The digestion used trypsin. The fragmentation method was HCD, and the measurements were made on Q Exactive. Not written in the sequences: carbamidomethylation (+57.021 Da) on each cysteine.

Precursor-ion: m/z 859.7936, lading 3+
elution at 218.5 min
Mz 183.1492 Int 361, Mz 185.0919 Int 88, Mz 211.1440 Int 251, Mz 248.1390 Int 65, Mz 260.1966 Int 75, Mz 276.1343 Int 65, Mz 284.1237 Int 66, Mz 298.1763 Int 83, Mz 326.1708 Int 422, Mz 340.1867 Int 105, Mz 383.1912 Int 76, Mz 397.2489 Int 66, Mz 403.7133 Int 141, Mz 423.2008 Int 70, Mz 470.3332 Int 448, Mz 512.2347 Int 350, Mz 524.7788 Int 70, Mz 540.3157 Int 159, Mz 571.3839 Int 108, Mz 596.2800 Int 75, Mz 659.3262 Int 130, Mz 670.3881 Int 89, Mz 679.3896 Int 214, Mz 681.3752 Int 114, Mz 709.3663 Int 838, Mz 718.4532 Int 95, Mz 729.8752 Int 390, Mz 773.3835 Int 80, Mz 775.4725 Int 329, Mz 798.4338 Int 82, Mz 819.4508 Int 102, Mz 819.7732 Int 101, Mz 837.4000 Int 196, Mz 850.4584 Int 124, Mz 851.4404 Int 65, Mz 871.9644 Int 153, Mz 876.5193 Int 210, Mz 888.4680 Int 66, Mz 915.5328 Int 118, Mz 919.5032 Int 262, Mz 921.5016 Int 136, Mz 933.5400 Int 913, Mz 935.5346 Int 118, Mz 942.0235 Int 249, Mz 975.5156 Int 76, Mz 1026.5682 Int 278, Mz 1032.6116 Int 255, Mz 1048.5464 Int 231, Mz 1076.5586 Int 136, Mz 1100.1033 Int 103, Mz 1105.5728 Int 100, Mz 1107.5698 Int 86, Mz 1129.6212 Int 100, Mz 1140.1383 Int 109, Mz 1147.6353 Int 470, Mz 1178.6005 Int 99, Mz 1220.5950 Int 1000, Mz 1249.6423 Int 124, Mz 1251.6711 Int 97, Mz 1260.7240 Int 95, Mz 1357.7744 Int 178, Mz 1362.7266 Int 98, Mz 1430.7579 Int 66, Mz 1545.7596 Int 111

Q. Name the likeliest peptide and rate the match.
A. YREFLPVEGEPIDVGTGFTPLLK
Est. probability: 99%

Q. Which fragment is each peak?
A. 1220.5950 -> b(10); 933.5400 -> y(9); 709.3663 -> b(5); 1147.6353 -> y(11); 470.3332 -> y(4); 326.1708 -> int(PVE); 183.1492 -> int(LP-CO); 512.2347 -> int(PVEGE); 775.4725 -> y(7); 1032.6116 -> y(10); 211.1440 -> int(LP); 679.3896 -> y(13) 2+; 876.5193 -> y(8); 1357.7744 -> y(13); 403.7133 -> b(6) 2+; 659.3262 -> b(11) 2+; 915.5328 -> y(9)-H2O; 681.3752 -> a(5); 1545.7596 -> b(13); 571.3839 -> y(5); 340.1867 -> int(EPI); 718.4532 -> y(6); 1260.7240 -> y(12); 670.3881 -> y(13)-H2O 2+; 773.3835 -> b(13) 2+; 383.1912 -> int(PVEG); 260.1966 -> y(2); 596.2800 -> b(4); 284.1237 -> int(GEP); 888.4680 -> b(7)-NH3

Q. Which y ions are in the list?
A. y2, y4, y5, y6, y7, y8, y9, y10, y11, y12 and y13.

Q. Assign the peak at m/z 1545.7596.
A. The identity of the m/z 1545.7596 peak is b(13): the first 13 residues (YREFLPVEGEPID), charge 1+.

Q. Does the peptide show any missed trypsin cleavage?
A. It contains 1, located after R2.